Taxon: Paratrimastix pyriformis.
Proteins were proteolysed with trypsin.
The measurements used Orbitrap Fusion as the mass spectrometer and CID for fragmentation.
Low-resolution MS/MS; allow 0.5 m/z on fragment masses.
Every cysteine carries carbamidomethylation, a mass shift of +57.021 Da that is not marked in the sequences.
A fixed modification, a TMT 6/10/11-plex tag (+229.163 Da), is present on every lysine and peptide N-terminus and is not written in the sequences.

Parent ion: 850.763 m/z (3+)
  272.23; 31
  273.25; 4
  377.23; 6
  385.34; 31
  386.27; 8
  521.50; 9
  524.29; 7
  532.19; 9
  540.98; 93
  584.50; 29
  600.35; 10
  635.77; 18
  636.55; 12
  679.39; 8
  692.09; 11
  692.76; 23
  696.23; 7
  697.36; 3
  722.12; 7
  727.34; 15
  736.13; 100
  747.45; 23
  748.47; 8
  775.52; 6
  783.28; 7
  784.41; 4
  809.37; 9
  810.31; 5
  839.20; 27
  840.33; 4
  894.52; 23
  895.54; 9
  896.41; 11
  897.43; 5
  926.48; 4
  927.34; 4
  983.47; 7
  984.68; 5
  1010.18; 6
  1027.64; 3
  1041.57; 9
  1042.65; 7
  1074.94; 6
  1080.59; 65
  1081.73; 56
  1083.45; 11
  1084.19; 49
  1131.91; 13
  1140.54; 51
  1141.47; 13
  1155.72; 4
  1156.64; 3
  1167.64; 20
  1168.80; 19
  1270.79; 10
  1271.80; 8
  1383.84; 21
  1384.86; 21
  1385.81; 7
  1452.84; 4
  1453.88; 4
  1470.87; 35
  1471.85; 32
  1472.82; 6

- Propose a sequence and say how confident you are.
  QELFFFNDLSPGSCFFLPR
Probability: 99%

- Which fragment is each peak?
  * 272.23 = y2
* 385.34 = y3
* 386.27 = y3 M+1
* 521.50 = b6^2+
* 540.98 = y9^2+
* 584.50 = y10^2+
* 600.35 = b3
* 679.39 = y5
* 692.76 = b9^2+
* 736.13 = b10^2+
* 747.45 = b4
* 748.47 = b4 M+1
* 775.52 = b11-18^2+
* 894.52 = b5
* 895.54 = b5 M+1
* 926.48 = y7
* 983.47 = y8
* 1010.18 = b15^2+
* 1041.57 = b6
* 1042.65 = b6 M+1
* 1080.59 = y9
* 1081.73 = y9 M+1
* 1083.45 = b16^2+
* 1140.54 = b17^2+
* 1155.72 = b7
* 1156.64 = b7 M+1
* 1167.64 = y10
* 1168.80 = y10 M+1
* 1270.79 = b8
* 1271.80 = b8 M+1
* 1383.84 = b9
* 1384.86 = b9 M+1
* 1452.84 = b10-18
* 1470.87 = b10
* 1471.85 = b10 M+1

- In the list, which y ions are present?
  y2, y3, y5, y7, y8, y9 and y10.

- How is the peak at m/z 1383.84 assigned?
  Peak m/z 1383.84 -> b9: the first 9 residues (QELFFFNDL), charge 1+.

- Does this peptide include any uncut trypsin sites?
  Zero.